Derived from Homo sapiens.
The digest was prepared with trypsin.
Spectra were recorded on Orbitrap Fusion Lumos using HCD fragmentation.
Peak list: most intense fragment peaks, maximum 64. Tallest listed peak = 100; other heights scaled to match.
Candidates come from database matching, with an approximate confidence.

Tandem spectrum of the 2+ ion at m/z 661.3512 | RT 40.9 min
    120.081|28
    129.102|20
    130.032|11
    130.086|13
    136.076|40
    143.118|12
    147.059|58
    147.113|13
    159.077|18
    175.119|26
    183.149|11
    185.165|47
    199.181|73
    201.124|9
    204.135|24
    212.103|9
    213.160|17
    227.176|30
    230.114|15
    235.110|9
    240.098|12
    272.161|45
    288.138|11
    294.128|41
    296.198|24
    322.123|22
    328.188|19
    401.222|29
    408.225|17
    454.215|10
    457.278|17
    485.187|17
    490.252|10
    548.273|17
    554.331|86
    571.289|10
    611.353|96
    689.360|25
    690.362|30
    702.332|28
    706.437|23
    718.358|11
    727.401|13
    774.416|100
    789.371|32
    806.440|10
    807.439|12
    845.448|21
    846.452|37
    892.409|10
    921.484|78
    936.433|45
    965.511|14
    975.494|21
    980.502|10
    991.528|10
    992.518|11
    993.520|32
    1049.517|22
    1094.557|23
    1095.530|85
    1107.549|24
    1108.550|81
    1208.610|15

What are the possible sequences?
ILC[+71.0371]FYGPPGVGK
Certainty: 0.90

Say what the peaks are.
y8 774.416
y7 611.353
y6 554.331
y10 1095.530
y9 921.484
a2 199.181
int C[+71.0371]F-CO 294.128
imm(Y) 136.076
b2 227.176
b3 401.222
imm(F) 120.081
y2 204.135
int C[+71.0371]F 322.123
y1-H2O 129.102
int C[+71.0371]FY 485.187
y10++ 548.273
y5 457.278
int PPGVG 408.225
y11 1208.610
y1-NH3 130.086
y1 147.113
int LC[+71.0371] 288.138

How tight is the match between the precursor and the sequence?
Error in ppm: -1.7 (calculated m/z 661.3523).